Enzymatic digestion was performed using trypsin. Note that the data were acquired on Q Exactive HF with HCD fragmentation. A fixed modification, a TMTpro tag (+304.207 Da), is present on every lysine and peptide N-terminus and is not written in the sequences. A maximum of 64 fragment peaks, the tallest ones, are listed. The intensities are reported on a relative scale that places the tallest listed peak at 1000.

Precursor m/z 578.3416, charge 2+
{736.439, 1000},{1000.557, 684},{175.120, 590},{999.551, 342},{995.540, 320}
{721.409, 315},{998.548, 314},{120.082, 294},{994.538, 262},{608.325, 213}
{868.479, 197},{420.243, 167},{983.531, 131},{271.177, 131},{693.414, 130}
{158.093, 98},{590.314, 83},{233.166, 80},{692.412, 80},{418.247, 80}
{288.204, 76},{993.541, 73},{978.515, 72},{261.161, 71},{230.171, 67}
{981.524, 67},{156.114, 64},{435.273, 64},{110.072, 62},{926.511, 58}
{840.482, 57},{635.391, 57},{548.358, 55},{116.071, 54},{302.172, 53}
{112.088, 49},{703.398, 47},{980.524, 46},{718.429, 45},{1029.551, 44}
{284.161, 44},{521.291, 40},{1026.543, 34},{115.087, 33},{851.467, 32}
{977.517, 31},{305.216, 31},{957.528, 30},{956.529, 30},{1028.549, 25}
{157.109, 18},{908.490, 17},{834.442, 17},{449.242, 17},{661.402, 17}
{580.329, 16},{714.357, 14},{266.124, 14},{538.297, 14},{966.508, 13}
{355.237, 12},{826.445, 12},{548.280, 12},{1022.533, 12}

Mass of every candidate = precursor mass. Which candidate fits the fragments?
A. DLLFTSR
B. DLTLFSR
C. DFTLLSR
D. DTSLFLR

Choice D (DTSLFLR). Matched b and y ion counts: 3 for A, 3 for B, 3 for C and 11 for D.

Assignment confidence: 99%
Interpreted peaks:
175.120 → y1
288.204 → y2
435.273 → y3
548.358 → y4
635.391 → y5
736.439 → y6
420.243 → b1
521.291 → b2
608.325 → b3
721.409 → b4
868.479 → b5
157.109 → y1-H2O
158.093 → y1-NH3
271.177 → y2-NH3
418.247 → y3-NH3
718.429 → y6-H2O
590.314 → b3-H2O
703.398 → b4-H2O
580.329 → a3
693.414 → a4
840.482 → a5
233.166 → int. LF-CO
261.161 → int. LF
284.161 → int. TSL-H2O
302.172 → int. TSL
449.242 → int. TSLF
112.088 → imm. R-NH3
120.082 → imm. F
305.216 → whole tag